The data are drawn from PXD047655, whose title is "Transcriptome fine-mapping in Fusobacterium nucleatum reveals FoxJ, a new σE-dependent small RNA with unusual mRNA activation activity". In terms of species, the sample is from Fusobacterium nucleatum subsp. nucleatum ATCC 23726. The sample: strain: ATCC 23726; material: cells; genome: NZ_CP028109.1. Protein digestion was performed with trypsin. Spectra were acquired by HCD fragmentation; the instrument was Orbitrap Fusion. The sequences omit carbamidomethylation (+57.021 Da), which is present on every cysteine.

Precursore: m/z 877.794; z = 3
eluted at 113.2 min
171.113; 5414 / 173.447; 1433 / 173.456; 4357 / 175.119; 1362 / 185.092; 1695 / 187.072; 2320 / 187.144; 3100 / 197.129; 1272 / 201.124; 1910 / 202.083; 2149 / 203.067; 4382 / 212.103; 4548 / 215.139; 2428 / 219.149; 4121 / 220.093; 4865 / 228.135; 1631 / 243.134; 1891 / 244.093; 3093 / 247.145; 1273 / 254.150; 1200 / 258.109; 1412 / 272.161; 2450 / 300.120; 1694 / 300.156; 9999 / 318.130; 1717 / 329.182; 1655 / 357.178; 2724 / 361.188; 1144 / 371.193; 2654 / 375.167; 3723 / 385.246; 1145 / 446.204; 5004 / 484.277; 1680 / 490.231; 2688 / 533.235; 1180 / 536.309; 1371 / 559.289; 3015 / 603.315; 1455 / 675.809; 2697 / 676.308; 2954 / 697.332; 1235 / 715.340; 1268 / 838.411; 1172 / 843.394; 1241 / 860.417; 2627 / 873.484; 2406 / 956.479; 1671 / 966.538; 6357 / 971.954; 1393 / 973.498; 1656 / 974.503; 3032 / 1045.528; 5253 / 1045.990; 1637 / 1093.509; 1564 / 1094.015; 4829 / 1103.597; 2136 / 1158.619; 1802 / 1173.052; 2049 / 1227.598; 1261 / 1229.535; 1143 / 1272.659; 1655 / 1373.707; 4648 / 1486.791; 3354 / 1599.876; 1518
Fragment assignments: 171.113 -> b2, 272.161 -> a3, 300.156 -> b3, 329.182 -> ITN internal, 375.167 -> PNY internal, 446.204 -> PNYA internal, 536.309 -> y4, 559.289 -> PNYAI internal, 873.484 -> y7, 1045.528 -> y9, 1158.619 -> y10, 1272.659 -> y11, 1373.707 -> y12, 1486.791 -> y13, 1599.876 -> y14
Match: LGEISSPNYAIITNIGDSHIEFLK (90%)
Elemental formula: C119H187N29O38; Matched intensity: 33%; Cleavages seen: 10 of 23; Precursor neutral mass: 2630.360 Da; Order not shown by the fragments: L1-G2, I4-A10, G16-D17, S18-I20, E21-K24